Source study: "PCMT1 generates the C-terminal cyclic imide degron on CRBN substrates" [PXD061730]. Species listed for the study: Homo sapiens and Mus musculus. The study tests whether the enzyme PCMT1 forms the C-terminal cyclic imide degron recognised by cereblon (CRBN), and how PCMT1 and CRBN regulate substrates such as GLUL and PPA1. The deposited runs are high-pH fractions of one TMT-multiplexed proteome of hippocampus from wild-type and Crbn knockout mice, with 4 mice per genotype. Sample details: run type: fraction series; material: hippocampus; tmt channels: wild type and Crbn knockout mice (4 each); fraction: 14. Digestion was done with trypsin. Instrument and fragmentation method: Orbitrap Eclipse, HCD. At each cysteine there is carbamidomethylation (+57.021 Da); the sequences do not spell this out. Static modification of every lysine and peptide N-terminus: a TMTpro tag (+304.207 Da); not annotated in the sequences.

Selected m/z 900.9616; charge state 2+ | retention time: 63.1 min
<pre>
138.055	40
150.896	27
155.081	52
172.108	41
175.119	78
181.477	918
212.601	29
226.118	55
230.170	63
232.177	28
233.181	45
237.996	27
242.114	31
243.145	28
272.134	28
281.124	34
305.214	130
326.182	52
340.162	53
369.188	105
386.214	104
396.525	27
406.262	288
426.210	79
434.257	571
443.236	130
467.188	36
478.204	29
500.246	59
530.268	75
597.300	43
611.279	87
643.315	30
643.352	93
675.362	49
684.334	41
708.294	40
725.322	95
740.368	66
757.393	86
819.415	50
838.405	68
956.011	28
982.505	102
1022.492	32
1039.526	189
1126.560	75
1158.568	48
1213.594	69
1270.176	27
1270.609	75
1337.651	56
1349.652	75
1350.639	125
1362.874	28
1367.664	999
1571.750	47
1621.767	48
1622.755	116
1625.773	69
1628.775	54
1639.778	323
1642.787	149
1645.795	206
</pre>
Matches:
1. EPGSSGPQNLSGPGGR (prob. 0.99)
Modified residues: only the fixed ones | Calculated monoisotopic mass: 1799.9087 Da | Matched intensity: 57% | Bond coverage: 12 of 15 | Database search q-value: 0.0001 | Source protein: Nonsense-mediated mRNA decay factor SMG9 (Smg9, Q9DB90) | Residues: 22-37 | Residues whose order the peaks leave open: P7-Q8, P13-G15
What each peak is: 175.119: y1, 386.214: y4, 443.236: y5, 530.268: y6, 643.352: y7, 757.393: y8, 982.505: y10, 1039.526: y11, 1126.560: y12, 1213.594: y13, 1270.609: y14, 1367.664: y15, 684.334: y15++, 434.257: b1, 675.362: b4, 819.415: b6, 1158.568: b9, 272.134: y3-NH3, 369.188: y4-NH3, 426.210: y5-NH3, 740.368: y8-NH3, 1022.492: y11-NH3, 1349.652: y15-H2O, 1350.639: y15-NH3, 406.262: a1, 155.081: int(PG), 226.118: int(PQ), 242.114: int(PGS), 340.162: int(PQN), 597.300: int(PQNLSG), 305.214: cleaved tag